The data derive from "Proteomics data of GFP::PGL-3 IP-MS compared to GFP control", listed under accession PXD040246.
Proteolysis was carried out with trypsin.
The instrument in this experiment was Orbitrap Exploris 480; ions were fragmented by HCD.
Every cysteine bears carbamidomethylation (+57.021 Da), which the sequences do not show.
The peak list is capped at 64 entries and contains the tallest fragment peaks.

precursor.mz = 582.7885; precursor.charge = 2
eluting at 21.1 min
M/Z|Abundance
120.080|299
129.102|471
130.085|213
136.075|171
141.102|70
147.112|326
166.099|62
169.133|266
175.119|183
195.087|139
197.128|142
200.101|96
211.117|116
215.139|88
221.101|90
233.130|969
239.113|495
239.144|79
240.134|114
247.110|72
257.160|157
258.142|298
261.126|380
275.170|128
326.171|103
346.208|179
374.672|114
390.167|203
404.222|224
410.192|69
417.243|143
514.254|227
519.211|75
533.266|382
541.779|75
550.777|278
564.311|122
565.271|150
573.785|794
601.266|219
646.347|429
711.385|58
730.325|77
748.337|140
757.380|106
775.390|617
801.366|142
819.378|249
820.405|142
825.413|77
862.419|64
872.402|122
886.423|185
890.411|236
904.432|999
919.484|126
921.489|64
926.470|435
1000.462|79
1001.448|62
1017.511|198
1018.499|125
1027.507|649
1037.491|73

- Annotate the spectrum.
  y1: 147.11
y2: 275.17
y3: 346.21
y4: 417.24
y5: 564.31
y6: 711.39
y7: 825.41
y8: 926.47
y9: 1027.51
b2: 239.11
b5: 601.27
b6: 748.34
b6^2: 374.67
b7: 819.38
b7^2: 410.19
b8: 890.41
y1-18: 129.10
y1-17: 130.09
y2-18: 257.16
y2-17: 258.14
b2-18: 221.10
b6-18: 730.33
b7-18: 801.37
b8-18: 872.40
b9-18: 1000.46
b9-17: 1001.45
a2: 211.12
a8: 862.42
precursor-18^2: 573.79
int AQ: 200.10
immonium F: 120.08

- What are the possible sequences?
  HTTNFFAAQK
Match probability: 90%
Runners-up: n/a

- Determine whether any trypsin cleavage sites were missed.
  No, none.